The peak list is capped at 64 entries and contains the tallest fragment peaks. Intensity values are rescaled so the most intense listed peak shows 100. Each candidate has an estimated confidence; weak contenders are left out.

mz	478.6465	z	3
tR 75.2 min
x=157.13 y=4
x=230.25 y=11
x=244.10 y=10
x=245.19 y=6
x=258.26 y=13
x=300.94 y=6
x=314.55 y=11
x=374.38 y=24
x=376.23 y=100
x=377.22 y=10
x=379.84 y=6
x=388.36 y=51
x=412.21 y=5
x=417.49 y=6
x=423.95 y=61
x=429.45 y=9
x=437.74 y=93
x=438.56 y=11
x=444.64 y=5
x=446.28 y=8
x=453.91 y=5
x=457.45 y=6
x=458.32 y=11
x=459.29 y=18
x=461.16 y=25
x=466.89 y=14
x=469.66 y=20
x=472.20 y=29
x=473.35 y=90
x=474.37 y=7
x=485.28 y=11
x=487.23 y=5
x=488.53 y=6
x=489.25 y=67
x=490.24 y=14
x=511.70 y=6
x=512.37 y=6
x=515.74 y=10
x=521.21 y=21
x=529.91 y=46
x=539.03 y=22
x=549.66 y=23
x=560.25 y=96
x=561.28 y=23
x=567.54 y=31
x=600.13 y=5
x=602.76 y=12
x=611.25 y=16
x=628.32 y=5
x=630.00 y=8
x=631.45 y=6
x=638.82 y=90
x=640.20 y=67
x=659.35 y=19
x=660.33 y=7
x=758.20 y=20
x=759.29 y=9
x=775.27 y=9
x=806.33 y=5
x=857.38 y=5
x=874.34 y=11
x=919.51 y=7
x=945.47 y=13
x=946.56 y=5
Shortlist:
- [TMT6plex]-REIFVAIK[TMT6plex]	0.99
Precursor mass error: +0.4 ppm | Bond coverage: 6 of 7 | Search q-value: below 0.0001 | Protein's organism: Mus musculus
Assignments: y1 (376.23), y3 (560.25), b5(2+) (437.74), b6(2+) (473.35), y2 (489.25), b4(2+) (388.36), b7(2+) (529.91), y2-NH3 (472.20), y3 M+1 (561.28), y4 (659.35), b3-NH3 (611.25), y2 M+1 (490.24), b2(2+) (258.26), b6 (945.47), b3(2+) (314.55), b5 (874.34), y1 M+1 (377.22), b4 (775.27), y6 (919.51), y4 M+1 (660.33), b5-NH3 (857.38), b6 M+1 (946.56), y5 (806.33), b3 (628.32), a2 (487.23)

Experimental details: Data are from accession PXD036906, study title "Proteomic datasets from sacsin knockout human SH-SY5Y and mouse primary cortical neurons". The sample was obtained from Mus musculus. The sample was digested using trypsin. How were the ions fragmented? By CID. Expect fragment mass errors of up to 0.5 m/z.